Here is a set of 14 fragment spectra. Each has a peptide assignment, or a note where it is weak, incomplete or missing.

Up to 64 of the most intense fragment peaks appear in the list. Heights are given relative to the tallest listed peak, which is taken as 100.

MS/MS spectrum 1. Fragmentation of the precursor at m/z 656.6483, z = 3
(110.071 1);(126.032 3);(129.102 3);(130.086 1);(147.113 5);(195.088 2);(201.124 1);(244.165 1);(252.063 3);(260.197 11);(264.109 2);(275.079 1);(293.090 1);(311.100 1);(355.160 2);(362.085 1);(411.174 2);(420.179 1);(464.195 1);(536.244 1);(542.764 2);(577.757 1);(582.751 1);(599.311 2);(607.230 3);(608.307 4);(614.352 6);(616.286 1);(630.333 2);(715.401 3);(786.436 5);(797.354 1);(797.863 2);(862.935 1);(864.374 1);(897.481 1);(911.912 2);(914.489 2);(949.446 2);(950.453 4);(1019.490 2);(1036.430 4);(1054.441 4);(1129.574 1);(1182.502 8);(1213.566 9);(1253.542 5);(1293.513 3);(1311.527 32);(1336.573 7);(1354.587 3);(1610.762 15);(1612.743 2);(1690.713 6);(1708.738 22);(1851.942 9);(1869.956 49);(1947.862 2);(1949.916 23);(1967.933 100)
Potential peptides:
- RRGSS(ph)SQSQQATPAADLK - 40%
- RRGS(ph)SSQSQQATPAADLK - 35%
- RRGSSS(ph)QSQQATPAADLK - 15%
Protein's organism: Exaiptasia diaphana; Observed mass: 1966.923 Da
Labelled peaks, assuming the first:
precursor	1967.93
b16	1708.74
b16-H3PO4	1610.76
y2	260.20
b10	1182.50
b12-H2O	1336.57
y6	614.35
y8	786.44
b11	1253.54
y1	147.11
b9	1054.44
b9-H2O	1036.43
b5-NH3	607.23
y7	715.40
b12	1354.59
y1-H2O	129.10
y9	914.49
int(PAAD)	355.16
b7-H2O 2+	411.17
b15 2+ isotope	797.86
b10-H3PO4 2+	542.76
b15 2+	797.35
b10-H2O 2+	582.75
y1-NH3	130.09
b7 2+	420.18

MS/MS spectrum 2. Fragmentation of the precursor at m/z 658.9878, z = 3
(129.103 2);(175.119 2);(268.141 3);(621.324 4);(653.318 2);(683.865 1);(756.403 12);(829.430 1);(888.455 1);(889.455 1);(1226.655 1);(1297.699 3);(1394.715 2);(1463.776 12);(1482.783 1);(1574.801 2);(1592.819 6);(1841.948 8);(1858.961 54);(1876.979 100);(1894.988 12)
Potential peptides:
- QREPS(ph)ASQVRPPNVSSR - 85%
Chemical formula: C77H132N29O30P; Protein's organism: Exaiptasia diaphana; Observed mass: 1973.942 Da; Stretches of unproven order: Q1-S5, S7-R10, P11-S16
Labelled peaks:
y14-H3PO4	1463.78
y7	756.40
y15-H3PO4	1592.82
y12	1297.70
b2-NH3	268.14
y1	175.12
precursor-NH3 3+	653.32
y13-H3PO4 2+	683.87
y11	1226.66

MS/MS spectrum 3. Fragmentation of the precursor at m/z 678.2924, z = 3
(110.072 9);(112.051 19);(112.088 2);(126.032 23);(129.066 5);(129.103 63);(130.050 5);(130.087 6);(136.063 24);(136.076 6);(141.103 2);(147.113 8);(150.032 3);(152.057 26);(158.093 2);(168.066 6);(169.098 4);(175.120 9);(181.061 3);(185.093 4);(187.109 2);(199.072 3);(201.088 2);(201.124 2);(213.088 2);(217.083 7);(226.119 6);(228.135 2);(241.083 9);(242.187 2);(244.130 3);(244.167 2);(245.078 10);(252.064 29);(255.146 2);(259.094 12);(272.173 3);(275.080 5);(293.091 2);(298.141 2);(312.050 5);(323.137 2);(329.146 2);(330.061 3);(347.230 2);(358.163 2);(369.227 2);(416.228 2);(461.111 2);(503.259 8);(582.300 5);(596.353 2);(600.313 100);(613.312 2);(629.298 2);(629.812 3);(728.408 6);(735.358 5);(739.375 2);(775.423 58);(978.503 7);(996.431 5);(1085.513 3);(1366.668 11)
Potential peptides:
- INDKS(ph)S(ph)EEELKPSGSPR - 90%
Chemical formula: C77H131N23O37P2; Observed mass: 2031.855 Da; Stretches of unproven order: I1-N2, D3-L10, G14-S15
Labelled peaks:
y6	600.31
y1	175.12
y5	503.26
y7	728.41
y6-H2O	582.30
y2	272.17
y2-NH3	255.15
y4	416.23
y1-NH3	158.09
int(PSGS)	329.15
immonium R-NH3	112.09
b2	228.14

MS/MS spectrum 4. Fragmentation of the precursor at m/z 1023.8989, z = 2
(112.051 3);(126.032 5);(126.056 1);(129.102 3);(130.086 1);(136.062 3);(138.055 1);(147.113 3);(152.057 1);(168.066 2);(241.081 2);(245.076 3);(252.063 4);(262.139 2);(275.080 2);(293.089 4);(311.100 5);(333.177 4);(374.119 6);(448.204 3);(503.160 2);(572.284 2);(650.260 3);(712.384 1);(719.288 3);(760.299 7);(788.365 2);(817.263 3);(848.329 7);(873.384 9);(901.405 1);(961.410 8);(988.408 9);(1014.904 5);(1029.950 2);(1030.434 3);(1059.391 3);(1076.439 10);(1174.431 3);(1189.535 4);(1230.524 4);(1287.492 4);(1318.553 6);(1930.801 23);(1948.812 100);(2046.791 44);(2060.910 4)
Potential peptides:
- (ac)-SEDEKEIDLES(ph)SDDADK - 90%
- (ac)-SEDEKEIDLESS(ph)DDADK - 5%
Chemical formula: C78H124N19O43P; Protein's organism: Exaiptasia diaphana; Observed mass: 2045.783 Da; Stretches of unproven order: S1-D3, K5-E6, L9-E10, S12-D13
Labelled peaks, assuming the first:
precursor	2046.79
y10-H3PO4	1076.44
b7	873.38
b8	988.41
y9-H3PO4	961.41
b6	760.30
y8-H3PO4	848.33
y12-H3PO4	1318.55
b3	374.12
precursor-H2O 2+	1014.90
y3	333.18
y11-H3PO4	1189.54
y11	1287.49
b10	1230.52
y1-H2O	129.10
y1	147.11
y7	817.26
y10	1174.43
y4	448.20
y7-H3PO4	719.29
y9	1059.39
y6	650.26
y2	262.14
y14-H3PO4 2+	788.37
b4	503.16
b2-H2O	241.08
y1-NH3	130.09

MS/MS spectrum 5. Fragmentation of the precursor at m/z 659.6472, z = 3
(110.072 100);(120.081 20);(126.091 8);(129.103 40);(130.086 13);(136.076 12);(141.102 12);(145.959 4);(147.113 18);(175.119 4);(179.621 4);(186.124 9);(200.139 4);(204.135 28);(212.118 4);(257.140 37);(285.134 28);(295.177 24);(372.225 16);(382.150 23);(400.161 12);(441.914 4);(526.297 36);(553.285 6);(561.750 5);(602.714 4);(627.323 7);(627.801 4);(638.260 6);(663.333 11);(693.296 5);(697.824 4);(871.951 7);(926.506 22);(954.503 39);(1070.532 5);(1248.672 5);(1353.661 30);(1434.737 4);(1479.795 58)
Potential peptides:
- HFDPEFVREPVPGS(ph)VGK - 90%
Chemical formula: C87H130N23O28P; Protein's organism: Exaiptasia diaphana; Observed mass: 1975.920 Da; Stretches of unproven order: H1-F2, P4-P10, P12-V15
Labelled peaks:
immonium H	110.07
y14-H3PO4	1479.80
y1-H2O	129.10
a2	257.14
y6-H3PO4	526.30
b11	1353.66
b2	285.13
y2	204.14
b3-H2O	382.15
immonium F	120.08
y1	147.11
y4-H3PO4	372.23
y1-NH3	130.09
b3	400.16
y2-H2O	186.12
b10 2+	627.80

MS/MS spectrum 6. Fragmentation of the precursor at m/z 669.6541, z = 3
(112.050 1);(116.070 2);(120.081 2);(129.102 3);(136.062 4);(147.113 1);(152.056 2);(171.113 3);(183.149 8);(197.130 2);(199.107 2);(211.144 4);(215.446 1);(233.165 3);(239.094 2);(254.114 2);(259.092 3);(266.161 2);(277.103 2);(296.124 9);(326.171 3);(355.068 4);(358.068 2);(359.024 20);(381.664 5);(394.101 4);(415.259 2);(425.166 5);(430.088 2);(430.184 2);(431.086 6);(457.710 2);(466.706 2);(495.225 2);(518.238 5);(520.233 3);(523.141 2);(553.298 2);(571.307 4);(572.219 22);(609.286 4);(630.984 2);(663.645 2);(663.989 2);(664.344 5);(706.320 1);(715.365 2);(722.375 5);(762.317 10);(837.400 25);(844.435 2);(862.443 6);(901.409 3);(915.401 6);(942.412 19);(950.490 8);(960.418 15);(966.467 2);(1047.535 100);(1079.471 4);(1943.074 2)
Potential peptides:
- KHS(ph)ITDPTPIDLFEADK - 70%
- KHSIT(ph)DPTPIDLFEADK - 25%
Protein's organism: Exaiptasia diaphana; Observed mass: 2005.940 Da
Labelled peaks, assuming the first:
y9	1047.54
y7	837.40
b8-H2O	942.41
b8	960.42
b6	762.32
int(PI-CO)	183.15
y8	950.49
b8-H3PO4	862.44
b6 2+	381.66
y6	722.38
b6-H3PO4	664.34
y5	609.29
int(PI)	211.14
int(PT-CO)	171.11
int(PID)	326.17
b9-H2O 2+	520.23
y1-H2O	129.10
precursor-H2O 3+	663.65
int(PT)	199.11
b2	266.16
immonium F	120.08
int(PIDLFE)	715.37
b7 2+	430.18
y1	147.11

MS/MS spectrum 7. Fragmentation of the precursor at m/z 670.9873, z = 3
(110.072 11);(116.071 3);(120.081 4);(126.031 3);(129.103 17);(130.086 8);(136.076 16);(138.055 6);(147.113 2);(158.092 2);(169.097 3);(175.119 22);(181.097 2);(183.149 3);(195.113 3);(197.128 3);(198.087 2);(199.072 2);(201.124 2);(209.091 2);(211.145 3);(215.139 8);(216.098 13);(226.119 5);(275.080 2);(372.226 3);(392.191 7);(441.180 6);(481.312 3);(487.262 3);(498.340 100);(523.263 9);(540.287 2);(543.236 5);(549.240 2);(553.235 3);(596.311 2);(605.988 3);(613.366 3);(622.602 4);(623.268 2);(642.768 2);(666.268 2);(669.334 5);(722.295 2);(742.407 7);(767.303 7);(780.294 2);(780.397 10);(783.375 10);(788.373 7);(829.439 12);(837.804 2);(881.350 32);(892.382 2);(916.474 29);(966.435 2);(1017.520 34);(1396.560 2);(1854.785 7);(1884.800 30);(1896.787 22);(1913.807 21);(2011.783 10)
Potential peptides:
- LSRS(ph)NENITSSEDPLLR - 90%
- LS(ph)RSNENITSSEDPLLR - 10%
Chemical formula: C79H136N25O34P; Protein's organism: Exaiptasia diaphana; Observed mass: 2009.940 Da; Stretches of unproven order: L1-S2, R3-E6, P14-L16
Labelled peaks, assuming the first:
y4	498.34
y9	1017.52
b7	881.35
y8	916.47
y1	175.12
y7	829.44
b7-H3PO4	783.38
int(IT)	215.14
y6	742.41
b7-H3PO4 2+	392.19
b6	767.30
b7 2+	441.18
b6-H3PO4	669.33
int(PL-CO)	183.15
y5	613.37
int(IT-H2O)	197.13
y4-NH3	481.31
int(PL)	211.15
y1-NH3	158.09
b2	201.12
b5-H3PO4	540.29

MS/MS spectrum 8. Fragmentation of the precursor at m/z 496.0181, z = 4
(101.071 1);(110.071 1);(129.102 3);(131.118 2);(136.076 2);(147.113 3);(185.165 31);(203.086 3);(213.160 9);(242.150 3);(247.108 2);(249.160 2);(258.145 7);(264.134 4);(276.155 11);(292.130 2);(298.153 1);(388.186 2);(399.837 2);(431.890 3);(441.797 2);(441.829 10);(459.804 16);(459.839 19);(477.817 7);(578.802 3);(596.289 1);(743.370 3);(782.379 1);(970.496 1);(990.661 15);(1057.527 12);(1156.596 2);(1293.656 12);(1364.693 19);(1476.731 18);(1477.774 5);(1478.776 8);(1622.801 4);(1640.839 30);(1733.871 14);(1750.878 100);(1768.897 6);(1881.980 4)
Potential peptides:
- VIQYLAHVSGGLSHKDEK - 99%
Chemical formula: C88H141N25O27; Observed mass: 1980.043 Da; Stretches of unproven order: G10-L12, S13-D16
Labelled peaks:
y16-H2O	1750.88
a2	185.17
y15	1640.84
y13	1364.69
y12	1293.66
y10	1057.53
y2	276.16
b2	213.16
y14 isotope	1478.78
y2-H2O	258.15
y16	1768.90
y14	1477.77
int(QY-CO)	264.13
y17	1881.98
y1-H2O	129.10
y11 2+	578.80
y6	743.37
int(IQ)	242.15
y12 3+	431.89
y1	147.11
immonium Y	136.08
y11	1156.60
int(QY)	292.13
immonium H	110.07
y9	970.50
immonium Q	101.07

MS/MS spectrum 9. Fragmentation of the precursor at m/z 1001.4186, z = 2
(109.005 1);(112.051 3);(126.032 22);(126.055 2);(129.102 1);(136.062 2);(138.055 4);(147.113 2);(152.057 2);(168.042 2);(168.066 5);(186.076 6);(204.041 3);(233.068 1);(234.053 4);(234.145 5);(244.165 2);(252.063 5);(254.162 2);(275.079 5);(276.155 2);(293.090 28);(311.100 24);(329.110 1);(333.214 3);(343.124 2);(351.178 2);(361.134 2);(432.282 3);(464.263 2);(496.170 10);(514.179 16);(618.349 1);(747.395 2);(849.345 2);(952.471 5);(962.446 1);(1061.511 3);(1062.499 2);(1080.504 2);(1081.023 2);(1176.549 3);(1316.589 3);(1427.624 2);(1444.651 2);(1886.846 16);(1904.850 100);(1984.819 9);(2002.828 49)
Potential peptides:
- GSSEVQS(ph)ADGQEEGEVVSK - 90%
Chemical formula: C76H125N22O39P; Protein's organism: Exaiptasia diaphana; Observed mass: 2000.823 Da; Stretches of unproven order: G1-E4, V5-A8, G10-E12, G14-E15
Labelled peaks:
y2	234.15
y10	1061.51
y11	1176.55
y4	432.28
y13-H3PO4	1316.59
y3	333.21
y14-H3PO4	1444.65
y7	747.40
b4-H2O	343.12
y1	147.11
b4	361.13
y6	618.35
y1-H2O	129.10

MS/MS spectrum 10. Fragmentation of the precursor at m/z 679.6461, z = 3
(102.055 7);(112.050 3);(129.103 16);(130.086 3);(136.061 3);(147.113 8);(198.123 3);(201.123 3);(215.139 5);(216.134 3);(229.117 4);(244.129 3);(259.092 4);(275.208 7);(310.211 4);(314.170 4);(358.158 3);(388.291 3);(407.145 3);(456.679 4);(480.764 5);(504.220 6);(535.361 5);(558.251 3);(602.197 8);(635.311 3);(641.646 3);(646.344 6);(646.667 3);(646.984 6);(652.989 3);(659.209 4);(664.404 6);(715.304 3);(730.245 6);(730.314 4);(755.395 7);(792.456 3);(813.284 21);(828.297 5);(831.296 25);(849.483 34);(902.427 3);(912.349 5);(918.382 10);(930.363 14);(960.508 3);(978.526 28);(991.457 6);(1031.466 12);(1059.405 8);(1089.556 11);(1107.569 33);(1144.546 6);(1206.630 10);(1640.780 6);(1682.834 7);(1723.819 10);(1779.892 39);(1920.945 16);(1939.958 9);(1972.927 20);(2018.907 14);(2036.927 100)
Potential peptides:
- KST(ph)M(ox)DATVEEGQEFIKK - 85%
- KS(ph)TM(ox)DATVEEGQEFIKK - 15%
Chemical formula: C83H138N21O34PS; Protein's organism: Exaiptasia diaphana; Observed mass: 2035.916 Da; Stretches of unproven order: K1-S2, M4-D5
Labelled peaks, assuming the first:
precursor	2036.93
y7	849.48
y9	1107.57
y8	978.53
b7	831.30
b7-H2O	813.28
y1-H2O	129.10
b8	930.36
y9-H2O	1089.56
y10	1206.63
y15-H3PO4	1723.82
y1	147.11
b9	1059.41
immonium E	102.06
y2	275.21
precursor-H3PO4 3+	646.98
b6	730.25
y14	1640.78
y5	664.40
y8-H2O 2+	480.76
y4	535.36
b8-H2O	912.35
int(EE)	259.09
b5	659.21
b8-H2O 2+	456.68
int(VE)	229.12
int(TV)	201.12
y3	388.29
b2	216.13
b2-H2O	198.12
b7-H2O 2+	407.15
y1-NH3	130.09
y6	792.46
y8-H2O	960.51
int(VEE)	358.16

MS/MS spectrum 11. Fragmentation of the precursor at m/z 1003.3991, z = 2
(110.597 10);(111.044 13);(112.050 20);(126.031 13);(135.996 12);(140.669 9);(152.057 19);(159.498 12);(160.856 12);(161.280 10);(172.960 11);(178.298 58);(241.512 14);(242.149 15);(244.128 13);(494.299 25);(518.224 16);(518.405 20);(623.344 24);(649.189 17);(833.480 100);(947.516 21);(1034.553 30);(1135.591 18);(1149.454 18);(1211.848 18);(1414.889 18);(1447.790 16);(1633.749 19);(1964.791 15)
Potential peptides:
- DDS(ph)DDENTSNPIESFLK - 90%
Chemical formula: C79H121N20O39P; Observed mass: 2004.784 Da; Stretches of unproven order: D1-N7, P11-I12, S14-K17
Labelled peaks:
y7	833.48
y9	1034.55
y4	494.30
y5	623.34
y8	947.52
y10	1135.59

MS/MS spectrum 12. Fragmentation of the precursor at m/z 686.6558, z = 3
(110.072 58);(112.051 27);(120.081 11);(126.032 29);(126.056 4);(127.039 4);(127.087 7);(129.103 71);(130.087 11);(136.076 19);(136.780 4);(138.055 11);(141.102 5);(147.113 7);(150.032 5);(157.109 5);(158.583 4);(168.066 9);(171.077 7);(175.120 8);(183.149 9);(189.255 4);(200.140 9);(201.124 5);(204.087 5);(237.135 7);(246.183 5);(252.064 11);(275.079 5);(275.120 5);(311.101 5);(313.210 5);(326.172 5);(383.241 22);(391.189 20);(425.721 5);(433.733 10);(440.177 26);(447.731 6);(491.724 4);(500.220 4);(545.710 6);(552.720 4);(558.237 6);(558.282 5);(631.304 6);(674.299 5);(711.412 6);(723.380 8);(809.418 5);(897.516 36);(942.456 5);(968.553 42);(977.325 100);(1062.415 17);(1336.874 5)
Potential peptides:
- RRS(ph)S(ph)SENIASVTNIHVK - 65%
- RRS(ph)SS(ph)ENIASVTNIHVK - 20%
- RRSS(ph)S(ph)ENIASVTNIHVK - 15%
Protein's organism: Exaiptasia diaphana; Observed mass: 2056.946 Da
Labelled peaks, assuming the first:
b7	977.33
y1-H2O	129.10
immonium H	110.07
y9	968.55
y8	897.52
b7-H3PO4 2+	440.18
y3	383.24
y1-NH3	130.09
int(HV)	237.14
y1	147.11
y6	711.41
b8 2+	545.71
b4-H3PO4 2+	275.12
int(VT)	201.12
b2 2+	157.11
b2	313.21
y2	246.18

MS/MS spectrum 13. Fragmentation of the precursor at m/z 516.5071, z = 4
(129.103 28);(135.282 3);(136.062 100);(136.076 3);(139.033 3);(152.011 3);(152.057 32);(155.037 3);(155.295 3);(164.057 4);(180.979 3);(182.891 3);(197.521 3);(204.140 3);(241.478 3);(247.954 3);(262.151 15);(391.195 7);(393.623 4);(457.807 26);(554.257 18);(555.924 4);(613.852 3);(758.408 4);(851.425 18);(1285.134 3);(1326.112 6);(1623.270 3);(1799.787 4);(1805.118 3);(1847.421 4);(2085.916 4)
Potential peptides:
- KISTES(ph)ETKKPSIYESR - 30%
- KIS(ph)TESETKKPSIYESR - 25%
- KISTESET(ph)KKPSIYESR - 20%
- KIST(ph)ESETKKPSIYESR - 10%
Observed mass: 2061.999 Da
Labelled peaks, assuming the first:
y4	554.26
y7	851.43
y2	262.15
y3	391.20
immonium Y	136.08

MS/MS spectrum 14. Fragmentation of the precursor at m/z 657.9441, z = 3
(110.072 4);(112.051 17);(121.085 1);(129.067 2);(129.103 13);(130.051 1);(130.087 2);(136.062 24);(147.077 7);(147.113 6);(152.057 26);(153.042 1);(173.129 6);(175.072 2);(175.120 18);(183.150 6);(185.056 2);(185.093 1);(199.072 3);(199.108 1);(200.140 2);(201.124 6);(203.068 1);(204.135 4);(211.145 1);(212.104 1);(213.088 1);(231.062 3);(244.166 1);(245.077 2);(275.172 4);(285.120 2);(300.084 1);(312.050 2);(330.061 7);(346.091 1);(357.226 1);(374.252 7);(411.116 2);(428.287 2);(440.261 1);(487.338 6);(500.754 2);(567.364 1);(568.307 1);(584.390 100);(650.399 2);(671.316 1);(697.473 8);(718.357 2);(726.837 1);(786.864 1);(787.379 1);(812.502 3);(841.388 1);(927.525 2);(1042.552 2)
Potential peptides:
- SSQTES(ph)DDDDDIPLAKR - 90%
- SSQT(ph)ESDDDDDIPLAKR - 5%
Chemical formula: C75H123N22O38P; Observed mass: 1970.810 Da; Stretches of unproven order: Q3-D8, A15-K16
Labelled peaks, assuming the first:
y5	584.39
y1	175.12
y6	697.47
y3	374.25
a2	147.08
int(IP-CO)	183.15
y4	487.34
y7	812.50
int(DD)	231.06
b3-H2O	285.12
y9	1042.55
b2	175.07
int(AK)	200.14
y8	927.53
y3-NH3	357.23
int(DDD)	346.09
int(IP)	211.15
y5-NH3	567.36
y12-H3PO4 2+	671.32
int(DD-CO)	203.07

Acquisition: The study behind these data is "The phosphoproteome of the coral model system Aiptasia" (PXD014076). The sample under study is from Exaiptasia diaphana. For digestion, trypsin was used. Charge deconvolution was applied to those fragments whose charge was readable.